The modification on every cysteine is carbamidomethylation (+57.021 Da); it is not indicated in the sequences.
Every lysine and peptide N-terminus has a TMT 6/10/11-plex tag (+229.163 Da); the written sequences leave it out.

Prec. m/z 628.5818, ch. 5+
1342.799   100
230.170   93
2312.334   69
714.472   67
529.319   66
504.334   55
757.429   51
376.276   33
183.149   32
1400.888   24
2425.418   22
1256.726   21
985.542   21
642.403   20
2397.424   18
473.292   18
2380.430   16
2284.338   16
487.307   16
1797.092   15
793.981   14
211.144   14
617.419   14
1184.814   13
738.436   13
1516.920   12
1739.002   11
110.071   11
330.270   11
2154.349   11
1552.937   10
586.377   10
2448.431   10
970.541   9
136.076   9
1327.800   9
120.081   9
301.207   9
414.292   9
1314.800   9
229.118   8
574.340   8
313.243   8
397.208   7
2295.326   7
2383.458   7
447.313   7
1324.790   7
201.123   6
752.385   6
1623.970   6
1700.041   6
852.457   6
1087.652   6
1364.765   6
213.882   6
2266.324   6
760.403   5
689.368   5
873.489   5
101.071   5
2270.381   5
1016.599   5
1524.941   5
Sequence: ALDIDLDKPLADSEKLPIQK - 99%
Modified residues: only the fixed ones | Elemental formula: C131[13C]16H248N28[15N]4O41 | Theoretical neutral mass: 3137.8723 Da | Share of listed intensity explained: 82% | Bond coverage: 17 of 19 | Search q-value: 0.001 | Protein: AP-3 complex subunit delta-1 (AP3D1, O14617)
Fragment ions: y1+ 376.276, y2+ 504.334, y3+ 617.419, y4+ 714.472, y6+ 1184.814, y8+ 1400.888, y10++ 793.981, y11+ 1700.041, y12+ 1797.092, y13+ 2154.349, b1+ 301.207, b2+ 414.292, b3+ 529.319, b4+ 642.403, b5+ 757.429, b7+ 985.542, b8+ 1342.799, b10+ 1552.937, b11+ 1623.970, b12+ 1739.002, b15+ 2312.334, b16+ 2425.418, y2-NH3+ 487.307, b8-H2O+ 1324.790, b15-NH3+ 2295.326, a8+ 1314.800, a10+ 1524.941, a15+ 2284.338, a16+ 2397.424, int(PL-CO) 183.149, int(LD-CO) 201.123, int(PL) 211.144, int(LD) 229.118, int(PLAD) 397.208, int(DK) 473.292, int(SEK) 574.340, int(LDK) 586.377, int(DSEK) 689.368, Q immonium 101.071, whole tag 230.170

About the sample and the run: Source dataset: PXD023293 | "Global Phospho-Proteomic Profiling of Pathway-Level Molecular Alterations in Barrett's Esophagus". The sample analysed here came from Homo sapiens. Protease: trypsin. MS used: Q Exactive HF-X. Where isotope peaks gave a fragment's charge, it was converted to its singly charged m/z.